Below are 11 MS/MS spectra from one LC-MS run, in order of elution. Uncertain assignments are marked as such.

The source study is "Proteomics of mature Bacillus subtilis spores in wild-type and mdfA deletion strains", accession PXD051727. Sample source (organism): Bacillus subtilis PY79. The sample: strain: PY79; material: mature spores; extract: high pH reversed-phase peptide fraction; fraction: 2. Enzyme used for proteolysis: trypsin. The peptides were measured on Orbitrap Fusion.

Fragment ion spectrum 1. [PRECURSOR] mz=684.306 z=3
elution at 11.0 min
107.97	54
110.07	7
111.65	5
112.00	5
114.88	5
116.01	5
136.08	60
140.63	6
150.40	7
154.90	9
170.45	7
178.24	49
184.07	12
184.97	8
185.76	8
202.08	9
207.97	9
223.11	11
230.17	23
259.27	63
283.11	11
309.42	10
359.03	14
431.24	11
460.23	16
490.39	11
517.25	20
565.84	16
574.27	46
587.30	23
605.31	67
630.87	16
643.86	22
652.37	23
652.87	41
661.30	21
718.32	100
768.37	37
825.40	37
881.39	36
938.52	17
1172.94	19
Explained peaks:
* 460.23 = y6
* 517.25 = y7 +G
* 574.27 = y8 +G
* 661.30 = y9 +S
* 718.32 = y10 +G
* 881.39 = y11 +Y
* 431.24 = b3 +[+229.1629]-SGG
* 605.31 = b5 +SS
* 768.37 = b6 +Y
* 825.40 = b7 +G
* 587.30 = b5-H2O
* 184.07 = internal-GGS-H2O
* 202.08 = internal-GGS
* 136.08 = imm. Y
* 230.17 = cleaved tag
Rank 1: [+229.1629]-SGGSSYGSGGGSYGSGGGGGGGR (90%)
Calculated monoisotopic mass: 2049.8939 Da; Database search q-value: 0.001; Species: Homo sapiens

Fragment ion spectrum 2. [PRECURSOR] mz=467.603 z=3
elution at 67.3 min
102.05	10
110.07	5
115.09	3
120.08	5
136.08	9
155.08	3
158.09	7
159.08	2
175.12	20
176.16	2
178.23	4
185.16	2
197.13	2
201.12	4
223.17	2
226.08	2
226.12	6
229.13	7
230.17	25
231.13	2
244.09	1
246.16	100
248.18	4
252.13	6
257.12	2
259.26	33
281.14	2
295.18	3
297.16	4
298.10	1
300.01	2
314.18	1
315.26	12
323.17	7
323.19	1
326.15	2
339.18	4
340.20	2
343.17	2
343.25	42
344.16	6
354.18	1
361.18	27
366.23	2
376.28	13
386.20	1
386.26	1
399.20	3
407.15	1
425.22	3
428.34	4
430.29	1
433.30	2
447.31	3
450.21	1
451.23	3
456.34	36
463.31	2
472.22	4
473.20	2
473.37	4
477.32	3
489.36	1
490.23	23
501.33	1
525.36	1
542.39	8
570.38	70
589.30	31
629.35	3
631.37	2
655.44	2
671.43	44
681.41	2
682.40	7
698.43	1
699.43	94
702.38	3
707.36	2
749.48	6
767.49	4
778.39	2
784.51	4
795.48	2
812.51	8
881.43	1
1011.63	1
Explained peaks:
* 175.12 = y1 +R
* 246.16 = y2 +A
* 361.18 = y3 +N[+0.9840]
* 490.23 = y4 +E
* 589.30 = y5 +V
* 702.38 = y6 +I
* 343.25 = b1 +[+229.1629]-L
* 456.34 = b2 +L
* 570.38 = b3 +N
* 699.43 = b4 +E
* 812.51 = b5 +I
* 158.09 = y1-NH3
* 229.13 = y2-NH3
* 343.17 = y3-H2O
* 344.16 = y3-NH3
* 472.22 = y4-H2O
* 473.20 = y4-NH3
* 681.41 = b4-H2O
* 682.40 = b4-NH3
* 795.48 = b5-NH3
* 315.26 = a1
* 428.34 = a2
* 542.39 = a3
* 671.43 = a4
* 784.51 = a5
* 226.08 = internal-NE-H2O
* 244.09 = internal-NE
* 102.05 = imm. E
* 230.17 = cleaved tag
Rank 1: [+229.1629]-LLNEIVEN[+0.9840]AR (99%)
Calculated monoisotopic mass: 1399.7874 Da; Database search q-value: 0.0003

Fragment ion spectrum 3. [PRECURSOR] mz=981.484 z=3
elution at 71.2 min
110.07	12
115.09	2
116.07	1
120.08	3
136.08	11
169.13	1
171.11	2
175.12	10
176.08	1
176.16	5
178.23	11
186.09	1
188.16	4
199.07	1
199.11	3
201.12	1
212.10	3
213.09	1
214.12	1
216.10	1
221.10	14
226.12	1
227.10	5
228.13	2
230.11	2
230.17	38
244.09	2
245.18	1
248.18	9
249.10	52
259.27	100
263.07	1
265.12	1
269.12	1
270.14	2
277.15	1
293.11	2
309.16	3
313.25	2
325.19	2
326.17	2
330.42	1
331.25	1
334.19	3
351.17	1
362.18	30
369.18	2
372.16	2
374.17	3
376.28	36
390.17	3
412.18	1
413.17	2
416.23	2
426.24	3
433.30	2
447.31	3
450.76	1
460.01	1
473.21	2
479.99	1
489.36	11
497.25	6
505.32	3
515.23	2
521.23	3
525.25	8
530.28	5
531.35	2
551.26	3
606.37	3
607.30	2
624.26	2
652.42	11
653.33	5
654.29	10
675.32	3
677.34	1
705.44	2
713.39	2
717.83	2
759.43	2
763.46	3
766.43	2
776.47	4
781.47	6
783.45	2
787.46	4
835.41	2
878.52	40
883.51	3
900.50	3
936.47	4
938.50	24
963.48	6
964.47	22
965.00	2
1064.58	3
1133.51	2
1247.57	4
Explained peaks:
* 376.28 = y1 +K[+229.1629]
* 505.32 = y2 +E
* 606.37 = y3 +T
* 705.44 = y4 +V
* 776.47 = y5 +A
* 416.23 = b2 +[+229.1629]-N[+0.9840]A
* 530.28 = b3 +N
* 677.34 = b4 +F
* 835.41 = b6 +TG
* 551.26 = b8^2 +EH
* 717.83 = b11^2 +FAD
* 110.07 = imm. H
* 120.08 = imm. F
* 230.17 = cleaved tag
Rank 1: [+229.1629]-N[+0.9840]ANFTGEHFADQEFDVNAVTEK[+229.1629] (85%)
Calculated monoisotopic mass: 2941.4136 Da; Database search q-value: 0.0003; Species: Bacillus subtilis

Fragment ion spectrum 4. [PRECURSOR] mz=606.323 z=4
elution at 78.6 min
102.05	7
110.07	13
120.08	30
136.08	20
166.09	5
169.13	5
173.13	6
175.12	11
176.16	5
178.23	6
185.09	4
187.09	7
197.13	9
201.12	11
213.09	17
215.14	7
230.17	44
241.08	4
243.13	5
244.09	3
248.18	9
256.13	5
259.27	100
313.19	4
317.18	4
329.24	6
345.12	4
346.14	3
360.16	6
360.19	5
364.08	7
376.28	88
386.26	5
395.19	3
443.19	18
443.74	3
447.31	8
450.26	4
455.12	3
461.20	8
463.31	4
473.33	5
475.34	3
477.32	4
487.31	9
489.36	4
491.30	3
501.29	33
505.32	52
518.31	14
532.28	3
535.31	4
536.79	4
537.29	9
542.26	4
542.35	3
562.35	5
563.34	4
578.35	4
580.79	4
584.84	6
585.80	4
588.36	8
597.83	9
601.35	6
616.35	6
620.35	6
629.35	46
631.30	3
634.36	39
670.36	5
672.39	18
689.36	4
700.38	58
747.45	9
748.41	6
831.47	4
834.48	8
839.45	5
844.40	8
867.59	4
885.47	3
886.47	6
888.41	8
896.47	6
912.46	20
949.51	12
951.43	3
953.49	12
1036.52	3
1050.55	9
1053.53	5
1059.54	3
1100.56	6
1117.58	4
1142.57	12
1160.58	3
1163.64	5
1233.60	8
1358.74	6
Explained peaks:
* 376.28 = y1 +K[+229.1629]
* 505.32 = y2 +E
* 634.36 = y3 +E
* 747.45 = y4 +L
* 834.48 = y5 +S
* 949.51 = y6 +N[+0.9840]
* 1050.55 = y7 +T
* 1163.64 = y8 +L
* 329.24 = b1 +[+229.1629]-V
* 386.26 = b2 +G
* 501.29 = b3 +D
* 629.35 = b4 +Q
* 700.38 = b5 +A
* 912.46 = b7 +PD
* 1059.54 = b8 +F
* 1160.58 = b9 +T
* 487.31 = y2-H2O
* 616.35 = y3-H2O
* 1142.57 = b9-H2O
* 601.35 = a4
* 672.39 = a5
* 173.13 = internal-TV-CO
* 185.09 = internal-PD-CO
* 197.13 = internal-LT-H2O
* 201.12 = internal-TV
* 213.09 = internal-PD
* 215.14 = internal-LT
* 243.13 = internal-LE
* 244.09 = internal-DQ
* 360.16 = internal-PDF
* 461.20 = internal-PDFT
* 102.05 = imm. E
* 120.08 = imm. F
* 230.17 = cleaved tag
Rank 1: [+229.1629]-VGDQAPDFTVLTN[+0.9840]SLEEK[+229.1629] (99%)
Calculated monoisotopic mass: 2421.2681 Da; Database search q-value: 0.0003; Species: Bacillus subtilis

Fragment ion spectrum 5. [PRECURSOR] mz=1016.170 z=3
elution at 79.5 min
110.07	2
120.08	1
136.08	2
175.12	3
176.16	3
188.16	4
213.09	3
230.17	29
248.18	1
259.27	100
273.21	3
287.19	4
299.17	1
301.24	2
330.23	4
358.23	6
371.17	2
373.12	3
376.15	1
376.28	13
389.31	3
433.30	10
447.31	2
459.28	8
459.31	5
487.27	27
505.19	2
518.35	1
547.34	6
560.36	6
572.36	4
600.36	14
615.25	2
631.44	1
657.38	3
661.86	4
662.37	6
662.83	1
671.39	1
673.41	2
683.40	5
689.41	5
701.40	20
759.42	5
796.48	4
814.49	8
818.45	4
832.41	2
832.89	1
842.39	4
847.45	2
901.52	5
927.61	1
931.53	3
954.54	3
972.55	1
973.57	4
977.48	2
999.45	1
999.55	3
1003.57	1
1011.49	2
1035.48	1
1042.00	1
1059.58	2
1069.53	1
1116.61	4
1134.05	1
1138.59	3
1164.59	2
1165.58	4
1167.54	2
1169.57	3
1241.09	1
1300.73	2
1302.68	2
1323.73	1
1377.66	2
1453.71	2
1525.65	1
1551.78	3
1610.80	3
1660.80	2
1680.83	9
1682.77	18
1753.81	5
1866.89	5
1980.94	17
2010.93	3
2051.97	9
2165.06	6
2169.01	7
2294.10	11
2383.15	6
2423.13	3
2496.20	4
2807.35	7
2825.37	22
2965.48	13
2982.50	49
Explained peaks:
* 376.28 = y1 +K[+229.1629]
* 287.19 = b1 +[+229.1629]-G
* 358.23 = b2 +A
* 487.27 = b3 +E
* 600.36 = b4 +I
* 701.40 = b5 +T
* 814.49 = b6 +I
* 901.52 = b7 +S
* 972.55 = b8 +A
* 1059.58 = b9 +S
* 1116.61 = b10 +G
* 1302.68 = b12 +AD
* 1453.71 = b13 +E[+21.9819]
* 1682.77 = b15 +ND
* 1753.81 = b16 +A
* 1866.89 = b17 +L
* 1980.94 = b18 +N
* 2051.97 = b19 +A
* 2165.06 = b20 +L
* 2294.10 = b21 +E
* 2423.13 = b22 +E
* 459.31 = y2-CH4SO
* 560.36 = y3-CH4SO
* 689.41 = y4-CH4SO
* 818.45 = y5-CH4SO
* 931.53 = y6-CH4SO
* 1300.73 = y10-CH4SO
* 1680.83 = y13-CH4SO
* 2169.01 = y19-CH4SO
* 2383.15 = y21-CH4SO
* 683.40 = b5-H2O
* 796.48 = b6-H2O
* 954.54 = b8-H2O
* 330.23 = a2
* 459.28 = a3
* 572.36 = a4
* 673.41 = a5
* 299.17 = internal-ALN
* 230.17 = cleaved tag
Rank 1: [+229.1629]-GAEITISASGADENDALNALEETM[+15.9949]K[+229.1629] + a sodium ion in place of a proton (+21.982 Da) (site open) (90%)
Species: Bacillus subtilis

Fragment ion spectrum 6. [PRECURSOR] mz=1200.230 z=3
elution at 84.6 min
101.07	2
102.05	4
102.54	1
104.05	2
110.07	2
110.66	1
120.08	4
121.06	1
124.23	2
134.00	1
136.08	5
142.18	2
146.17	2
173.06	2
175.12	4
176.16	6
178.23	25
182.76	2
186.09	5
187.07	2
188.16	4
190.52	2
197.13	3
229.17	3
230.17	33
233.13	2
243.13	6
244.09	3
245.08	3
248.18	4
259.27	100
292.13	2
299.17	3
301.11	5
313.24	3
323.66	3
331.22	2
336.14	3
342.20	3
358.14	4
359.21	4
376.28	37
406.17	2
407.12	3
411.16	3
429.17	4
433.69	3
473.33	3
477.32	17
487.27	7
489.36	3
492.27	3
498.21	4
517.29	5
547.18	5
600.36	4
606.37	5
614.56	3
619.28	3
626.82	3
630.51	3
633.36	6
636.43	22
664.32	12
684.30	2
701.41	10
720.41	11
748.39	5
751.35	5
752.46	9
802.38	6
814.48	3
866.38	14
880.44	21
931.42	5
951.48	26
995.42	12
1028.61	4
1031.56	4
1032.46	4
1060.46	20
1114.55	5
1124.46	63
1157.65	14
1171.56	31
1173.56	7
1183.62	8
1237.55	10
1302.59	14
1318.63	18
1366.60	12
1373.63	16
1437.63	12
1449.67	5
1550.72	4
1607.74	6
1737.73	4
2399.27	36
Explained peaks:
* 376.28 = y1 +K[+229.1629]
* 477.32 = y2 +T
* 606.37 = y3 +E
* 720.41 = y4 +N
* 880.44 = y5 +C[+57.0215]
* 951.48 = y6 +A
* 1114.55 = y7 +Y
* 1171.56 = y8 +G
* 1318.63 = y9 +F
* 1449.67 = y10 +M
* 359.21 = b1 +[+229.1629]-E
* 517.29 = b3 +GT
* 664.32 = b4 +M[+15.9949]
* 751.35 = b5 +S
* 866.38 = b6 +D
* 995.42 = b7 +E
* 1124.46 = b8 +E
* 1237.55 = b9 +I
* 1366.60 = b10 +E
* 1437.63 = b11 +A
* 1550.72 = b12 +I
* 1607.74 = b13 +G
* 802.38 = b6-CH4SO
* 931.42 = b7-CH4SO
* 1060.46 = b8-CH4SO
* 1302.59 = b10-CH4SO
* 1373.63 = b11-CH4SO
* 331.22 = a1
* 173.06 = internal-GD
* 186.09 = internal-QG
* 243.13 = internal-EI
* 244.09 = internal-DQ
* 245.08 = internal-DE
* 292.13 = internal-GYA
* 299.17 = internal-QGL
* 301.11 = internal-GDQ
* 336.14 = internal-MFG
* 358.14 = internal-GDQG
* 101.07 = imm. Q
* 102.05 = imm. E
* 104.05 = imm. M
* 120.08 = imm. F
* 136.08 = imm. Y
* 230.17 = cleaved tag
Rank 1: [+229.1629]-EGTM[+15.9949]SDEEIEAIGAGDQGLMFGYAC[+57.0215]NETK[+229.1629] with an M+1 precursor (90%)
Calculated monoisotopic mass: 3596.6363 Da; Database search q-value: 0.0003; Species: Bacillus subtilis

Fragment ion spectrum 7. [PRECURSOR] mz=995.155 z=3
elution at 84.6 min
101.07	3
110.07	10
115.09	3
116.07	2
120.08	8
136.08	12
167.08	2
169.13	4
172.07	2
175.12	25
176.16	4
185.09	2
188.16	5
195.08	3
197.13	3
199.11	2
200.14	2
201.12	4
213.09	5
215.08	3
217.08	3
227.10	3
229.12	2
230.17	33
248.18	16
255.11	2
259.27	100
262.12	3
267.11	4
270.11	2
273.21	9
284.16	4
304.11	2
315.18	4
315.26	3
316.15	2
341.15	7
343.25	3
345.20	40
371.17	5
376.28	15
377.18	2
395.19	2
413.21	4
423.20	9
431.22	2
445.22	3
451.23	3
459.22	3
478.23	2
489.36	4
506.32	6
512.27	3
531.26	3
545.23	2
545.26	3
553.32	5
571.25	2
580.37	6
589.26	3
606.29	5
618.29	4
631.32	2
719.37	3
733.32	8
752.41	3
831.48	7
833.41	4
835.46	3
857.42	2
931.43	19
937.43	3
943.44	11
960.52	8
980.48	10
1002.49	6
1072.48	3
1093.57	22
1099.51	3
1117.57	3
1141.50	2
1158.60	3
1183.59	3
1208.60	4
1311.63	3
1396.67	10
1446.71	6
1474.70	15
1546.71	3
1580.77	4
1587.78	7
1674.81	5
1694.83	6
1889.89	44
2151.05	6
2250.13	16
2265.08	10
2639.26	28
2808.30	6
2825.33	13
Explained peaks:
* 175.12 = y1 +R
* 377.18 = y3 +SD
* 478.23 = y4 +T
* 606.29 = y5 +Q
* 719.37 = y6 +I
* 833.41 = y7 +N
* 980.48 = y8 +F
* 1093.57 = y9 +I
* 1208.60 = y10 +D
* 1396.67 = y12 +ST
* 1694.83 = y15 +GQL
* 1183.59 = y21^2
* 2639.26 = y24 +GSE
* 345.20 = b1 +[+229.1629]-N[+0.9840]
* 618.29 = b4 +GSE
* 733.32 = b5 +D
* 445.22 = b6^2 +R
* 545.26 = b8^2 +AE
* 1474.70 = b12
* 1587.78 = b13 +L
* 1674.81 = b14 +S
* 1002.49 = b17^2 +TDI
* 2151.05 = b18 +F
* 2265.08 = b19 +N
* 589.26 = y5-NH3
* 1117.57 = y20-NH3^2
* 1311.63 = y24-NH3^2
* 943.44 = b7-NH3
* 1072.48 = b8-NH3
* 1446.71 = a12
* 304.11 = internal-STD
* 101.07 = imm. Q
* 120.08 = imm. F
* 230.17 = cleaved tag
Rank 1: [+229.1629]-N[+0.9840]GSEDRAESIGQLSTDIFNIQTSDR (99%)
Calculated monoisotopic mass: 2982.4369 Da; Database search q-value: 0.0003; Species: Bacillus subtilis

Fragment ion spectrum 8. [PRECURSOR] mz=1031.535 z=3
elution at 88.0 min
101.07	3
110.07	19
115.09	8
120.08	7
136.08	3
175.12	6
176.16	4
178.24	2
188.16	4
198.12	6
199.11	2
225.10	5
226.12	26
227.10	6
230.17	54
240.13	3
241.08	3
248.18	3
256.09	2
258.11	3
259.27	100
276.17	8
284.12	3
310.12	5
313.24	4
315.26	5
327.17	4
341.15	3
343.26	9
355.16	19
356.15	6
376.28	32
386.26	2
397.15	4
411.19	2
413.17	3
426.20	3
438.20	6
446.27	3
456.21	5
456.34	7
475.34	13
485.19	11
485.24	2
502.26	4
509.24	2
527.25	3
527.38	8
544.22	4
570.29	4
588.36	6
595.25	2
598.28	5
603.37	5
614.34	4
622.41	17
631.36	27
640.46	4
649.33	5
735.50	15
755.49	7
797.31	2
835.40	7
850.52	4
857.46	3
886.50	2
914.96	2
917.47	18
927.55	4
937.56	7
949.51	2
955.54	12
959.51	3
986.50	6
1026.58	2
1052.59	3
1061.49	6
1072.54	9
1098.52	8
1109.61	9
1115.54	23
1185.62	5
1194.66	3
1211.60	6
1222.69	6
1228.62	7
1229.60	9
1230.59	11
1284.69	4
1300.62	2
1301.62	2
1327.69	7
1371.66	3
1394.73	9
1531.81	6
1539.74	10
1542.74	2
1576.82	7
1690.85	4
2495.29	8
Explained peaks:
* 376.28 = y1 +K[+229.1629]
* 959.51 = y14^2
* 343.26 = b1 +[+229.1629]-L
* 456.34 = b2 +I
* 527.38 = b3 +A
* 640.46 = b4 +I
* 755.49 = b5 +D
* 315.26 = a1
* 101.07 = imm. Q
* 230.17 = cleaved tag
Rank 1: [+229.1629]-LIAIDM[+15.9949]DGTLLN[+0.9840]DEQLISDEN[+0.9840]RK[+229.1629] (15%); or [+229.1629]-LIAIDM[+15.9949]DGTLLNDEQ[+0.9840]LISDENRK[+229.1629] with an M+1 precursor (15%); or [+229.1629]-LIAIDM[+15.9949]DGTLLN[+0.9840]DEQLISDENRK[+229.1629] with an M+1 precursor (15%); or [+229.1629]-LIAIDM[+15.9949]DGTLLN[+0.9840]DEQ[+0.9840]LISDENRK[+229.1629] (10%)

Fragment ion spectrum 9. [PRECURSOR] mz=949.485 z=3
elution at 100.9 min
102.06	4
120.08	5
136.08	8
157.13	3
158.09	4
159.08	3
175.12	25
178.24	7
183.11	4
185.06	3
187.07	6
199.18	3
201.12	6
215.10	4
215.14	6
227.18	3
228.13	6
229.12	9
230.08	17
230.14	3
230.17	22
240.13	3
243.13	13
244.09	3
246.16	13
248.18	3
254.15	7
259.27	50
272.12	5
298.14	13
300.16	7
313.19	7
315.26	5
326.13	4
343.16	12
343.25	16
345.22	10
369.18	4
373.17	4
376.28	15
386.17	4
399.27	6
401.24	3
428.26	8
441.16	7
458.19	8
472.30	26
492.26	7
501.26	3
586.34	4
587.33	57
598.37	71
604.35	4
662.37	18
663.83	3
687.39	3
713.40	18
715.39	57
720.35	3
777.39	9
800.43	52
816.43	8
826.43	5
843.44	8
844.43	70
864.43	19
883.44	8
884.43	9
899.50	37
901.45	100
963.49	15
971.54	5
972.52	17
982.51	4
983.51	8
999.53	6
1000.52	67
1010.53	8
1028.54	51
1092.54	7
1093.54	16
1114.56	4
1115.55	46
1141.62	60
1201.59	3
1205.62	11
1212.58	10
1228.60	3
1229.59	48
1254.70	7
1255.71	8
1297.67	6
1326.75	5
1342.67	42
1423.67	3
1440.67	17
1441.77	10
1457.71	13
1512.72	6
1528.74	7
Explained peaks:
* 175.12 = y1 +R
* 246.16 = y2 +A
* 345.22 = y3 +V
* 492.26 = y4 +M[+15.9949]
* 662.37 = y6 +GL
* 777.39 = y7 +D
* 864.43 = y8 +S
* 963.49 = y9 +V
* 1092.54 = y10 +E
* 1205.62 = y11 +L
* 343.25 = b1 +[+229.1629]-I
* 472.30 = b2 +E
* 587.33 = b3 +N[+0.9840]
* 715.39 = b4 +Q
* 844.43 = b5 +E
* 901.45 = b6 +G
* 1000.52 = b7 +V
* 1115.55 = b8 +D
* 1229.59 = b9 +N
* 1342.67 = b10 +I
* 1457.71 = b11 +D
* 1528.74 = b12 +A
* 158.09 = y1-NH3
* 428.26 = y4-CH4SO
* 598.37 = y6-CH4SO
* 713.40 = y7-CH4SO
* 899.50 = y9-CH4SO
* 1028.54 = y10-CH4SO
* 1141.62 = y11-CH4SO
* 1254.70 = y12-CH4SO
* 800.43 = y15-H2O^2
* 883.44 = b6-H2O
* 982.51 = b7-H2O
* 1440.67 = b11-NH3
* 315.26 = a1
* 687.39 = a4
* 816.43 = a5
* 972.52 = a7
* 1201.59 = a9
* 159.08 = internal-EG-CO
* 187.07 = internal-EG
* 199.18 = internal-IL-CO
* 201.12 = internal-ID-CO
* 215.10 = internal-VD
* 215.14 = internal-LE-CO
* 227.18 = internal-IL
* 228.13 = internal-NI
* 229.12 = internal-ID
* 230.08 = internal-DN
* 243.13 = internal-LE
* 244.09 = internal-N[+0.9840]Q
* 272.12 = internal-GVD
* 300.16 = internal-IDA
* 343.16 = internal-DNI
* 373.17 = internal-SDGL
* 386.17 = internal-GVDN
* 458.19 = internal-DNID
* 102.06 = imm. E
* 230.17 = cleaved tag
* 1255.71 = y12-CH4SO+i
Rank 1: [+229.1629]-IEN[+0.9840]QEGVDNIDAILEVSDGLM[+15.9949]VAR (95%)
Calculated monoisotopic mass: 2845.4218 Da; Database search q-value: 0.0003; Species: Bacillus subtilis

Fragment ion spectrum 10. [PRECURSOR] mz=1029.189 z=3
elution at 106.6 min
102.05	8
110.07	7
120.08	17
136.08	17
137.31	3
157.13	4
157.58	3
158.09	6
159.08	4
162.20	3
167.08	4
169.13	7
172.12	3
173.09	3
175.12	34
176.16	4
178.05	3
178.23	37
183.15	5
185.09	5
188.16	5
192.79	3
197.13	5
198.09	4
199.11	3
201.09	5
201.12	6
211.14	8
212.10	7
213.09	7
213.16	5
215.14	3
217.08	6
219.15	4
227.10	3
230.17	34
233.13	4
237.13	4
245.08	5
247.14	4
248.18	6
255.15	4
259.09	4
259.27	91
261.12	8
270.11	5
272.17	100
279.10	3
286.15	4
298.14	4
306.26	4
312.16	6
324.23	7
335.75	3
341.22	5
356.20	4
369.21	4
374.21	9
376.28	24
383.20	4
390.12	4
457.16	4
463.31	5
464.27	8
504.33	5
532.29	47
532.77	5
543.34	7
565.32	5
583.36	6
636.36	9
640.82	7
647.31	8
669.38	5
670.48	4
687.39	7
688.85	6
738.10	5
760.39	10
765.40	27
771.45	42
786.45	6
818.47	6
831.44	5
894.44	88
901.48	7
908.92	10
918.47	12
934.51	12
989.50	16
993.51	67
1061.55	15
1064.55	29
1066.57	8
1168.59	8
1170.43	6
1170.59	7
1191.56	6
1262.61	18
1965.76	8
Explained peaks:
* 175.12 = y1 +R
* 374.21 = y3 +AQ
* 532.29 = y5 +GT
* 647.31 = y6 +N[+0.9840]
* 760.39 = y7 +I
* 831.44 = y8 +A
* 918.47 = y9 +S
* 989.50 = y10 +A
* 1262.61 = y13 +SDA
* 464.27 = b2 +[+229.1629]-YA
* 565.32 = b3 +T
* 636.36 = b4 +A
* 765.40 = b5 +E
* 894.44 = b6 +E
* 993.51 = b7 +V
* 1064.55 = b8 +A
* 158.09 = y1-NH3
* 286.15 = y2-NH3
* 102.05 = imm. E
* 120.08 = imm. F
* 136.08 = imm. Y
* 230.17 = cleaved tag
Rank 1: [+229.1629]-YATAEEVAN[+0.9840]TIVFLASDAASAIN[+0.9840]GTAQR (90%)
Calculated monoisotopic mass: 3084.5454 Da; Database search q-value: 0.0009; Species: Bacillus subtilis

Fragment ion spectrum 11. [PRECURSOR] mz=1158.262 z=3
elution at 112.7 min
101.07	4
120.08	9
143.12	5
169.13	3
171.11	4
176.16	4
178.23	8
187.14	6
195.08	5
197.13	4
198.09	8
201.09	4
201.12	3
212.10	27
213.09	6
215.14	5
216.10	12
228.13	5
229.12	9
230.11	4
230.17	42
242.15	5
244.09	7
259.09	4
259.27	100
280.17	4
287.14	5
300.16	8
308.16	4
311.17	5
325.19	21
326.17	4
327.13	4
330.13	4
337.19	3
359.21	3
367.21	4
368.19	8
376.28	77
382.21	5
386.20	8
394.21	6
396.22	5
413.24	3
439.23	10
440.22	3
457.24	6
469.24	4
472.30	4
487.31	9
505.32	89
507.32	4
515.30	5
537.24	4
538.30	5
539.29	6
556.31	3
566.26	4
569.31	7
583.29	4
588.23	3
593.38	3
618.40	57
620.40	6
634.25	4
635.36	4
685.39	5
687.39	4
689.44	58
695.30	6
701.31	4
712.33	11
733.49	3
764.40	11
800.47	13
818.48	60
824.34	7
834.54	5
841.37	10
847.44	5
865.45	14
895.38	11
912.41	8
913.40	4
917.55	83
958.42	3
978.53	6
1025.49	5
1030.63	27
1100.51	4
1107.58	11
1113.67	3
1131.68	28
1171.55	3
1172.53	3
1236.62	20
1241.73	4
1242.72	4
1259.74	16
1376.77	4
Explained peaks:
* 376.28 = y1 +K[+229.1629]
* 505.32 = y2 +E
* 618.40 = y3 +I
* 689.44 = y4 +A
* 818.48 = y5 +E
* 917.55 = y6 +V
* 1030.63 = y7 +I
* 1131.68 = y8 +T
* 1259.74 = y9 +Q
* 171.11 = b2 +GL
* 386.20 = b4 +NT
* 457.24 = b5 +A
* 556.31 = b6 +V
* 487.31 = y2-H2O
* 800.47 = y5-H2O
* 1113.67 = y8-H2O
* 1241.73 = y9-H2O
* 1242.72 = y9-NH3
* 368.19 = b4-H2O
* 439.23 = b5-H2O
* 440.22 = b5-NH3
* 538.30 = b6-H2O
* 539.29 = b6-NH3
* 1100.51 = b12-H2O
* 1171.55 = b13-H2O
* 1172.53 = b13-NH3
* 143.12 = a2
* 187.14 = internal-TI-CO
* 197.13 = internal-TI-H2O
* 198.09 = internal-NT-H2O
* 201.09 = internal-EA
* 201.12 = internal-VE-CO
* 212.10 = internal-PN
* 215.14 = internal-TI
* 216.10 = internal-NT
* 228.13 = internal-LN
* 229.12 = internal-VE
* 230.11 = internal-QT
* 242.15 = internal-LQ
* 244.09 = internal-NE
* 259.09 = internal-EE
* 287.14 = internal-NTA
* 300.16 = internal-VEA
* 325.19 = internal-PNL
* 330.13 = internal-EEA
* 382.21 = internal-PNLG
* 396.22 = internal-APNL
* 413.24 = internal-IVEA
* 469.24 = internal-PNLGS
* 583.29 = internal-PNLGSN
* 101.07 = imm. Q
* 120.08 = imm. F
* 230.17 = cleaved tag
Rank 1: GLNTAVGDEGGFAPNLGSNEEALQTIVEAIEK[+229.1629] (90%)
Calculated monoisotopic mass: 3471.7572 Da; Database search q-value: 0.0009; Species: Bacillus subtilis